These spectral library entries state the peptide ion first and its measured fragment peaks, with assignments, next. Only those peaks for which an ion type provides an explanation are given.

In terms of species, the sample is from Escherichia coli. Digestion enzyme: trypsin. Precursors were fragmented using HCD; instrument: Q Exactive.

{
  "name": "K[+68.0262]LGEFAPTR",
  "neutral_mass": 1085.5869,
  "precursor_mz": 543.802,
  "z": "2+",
  "mz": [102.056, 112.088, 120.081, 158.093, 169.134, 175.119, 276.171, 282.218, 310.212, 356.193, 367.235, 373.221, 397.219, 426.243, 444.258, 591.327],
  "intensity": [6, 5, 27, 5, 30, 38, 7, 100, 12, 14, 10, 11, 17, 10, 9, 22],
  "label": ["E immonium", "R-NH3 immonium", "F immonium", "y1-NH3", "a1", "y1", "y2", "a2", "b2", "y3-NH3", "b3", "y3", "b7-H2O^2", "y4-H2O", "y4", "y5"]
}
Match probability: 90%